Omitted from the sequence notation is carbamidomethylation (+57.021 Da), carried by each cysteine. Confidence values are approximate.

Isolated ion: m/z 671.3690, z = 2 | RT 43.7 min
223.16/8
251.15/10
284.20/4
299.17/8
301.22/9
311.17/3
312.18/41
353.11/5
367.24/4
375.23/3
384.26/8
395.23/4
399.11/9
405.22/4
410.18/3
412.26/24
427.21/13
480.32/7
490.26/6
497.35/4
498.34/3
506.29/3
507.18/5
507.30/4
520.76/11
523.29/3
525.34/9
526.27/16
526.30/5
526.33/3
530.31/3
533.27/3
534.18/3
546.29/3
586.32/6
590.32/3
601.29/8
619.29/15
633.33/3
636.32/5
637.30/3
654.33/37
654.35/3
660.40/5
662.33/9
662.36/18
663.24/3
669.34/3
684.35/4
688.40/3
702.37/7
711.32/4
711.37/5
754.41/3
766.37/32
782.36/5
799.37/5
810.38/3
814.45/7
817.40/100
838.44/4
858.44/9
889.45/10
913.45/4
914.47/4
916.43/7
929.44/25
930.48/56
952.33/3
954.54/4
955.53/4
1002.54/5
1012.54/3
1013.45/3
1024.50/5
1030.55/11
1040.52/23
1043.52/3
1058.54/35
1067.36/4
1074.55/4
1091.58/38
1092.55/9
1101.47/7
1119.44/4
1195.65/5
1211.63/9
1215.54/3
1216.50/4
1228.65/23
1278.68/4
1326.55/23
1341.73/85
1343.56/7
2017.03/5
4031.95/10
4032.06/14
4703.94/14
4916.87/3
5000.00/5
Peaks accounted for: y2 +HR (312.18); y3 +D (427.21); y4 +V (526.27); y5 +Q (654.33); y6 +Y (817.40); y7 +L (930.48); y8 +Q (1058.54); y9^2 +L (586.32); y10 +G (1228.65); b3 +LGL (284.20); b4 +Q (412.26); b5 +L (525.34); b6 +Y (688.40); b9 +QVD (1030.55); y3-NH3 (410.18); y5-H2O (636.32); y7-NH3 (913.45); y8-H2O (1040.52); y8-H2O^2 (520.76); y10-NH3 (1211.63); b4-NH3 (395.23); b9-H2O (1012.54); a4 (384.26); a5 (497.35); parent-H2O^2 (662.36); parent (1341.73); int. GLQ (299.17); int. QLY (405.22); int. QLYQ (533.27)
Suggested sequence: LGLQLYQVDHR 99%
PTMs: none; Elemental formula: C60H96N18O17; Mass error: +2.5 ppm; Explained intensity: 55%; Backbone bonds with an ion: 9 of 10; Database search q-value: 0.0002; Residues whose order the peaks leave open: H10-R11

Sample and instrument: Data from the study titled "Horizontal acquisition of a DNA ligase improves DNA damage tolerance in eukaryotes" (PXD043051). organism=Adineta vaga. Sample conditions: material: whole animal soluble protein extract. Enzyme: trypsin. Analysis was carried out on timsTOF Pro.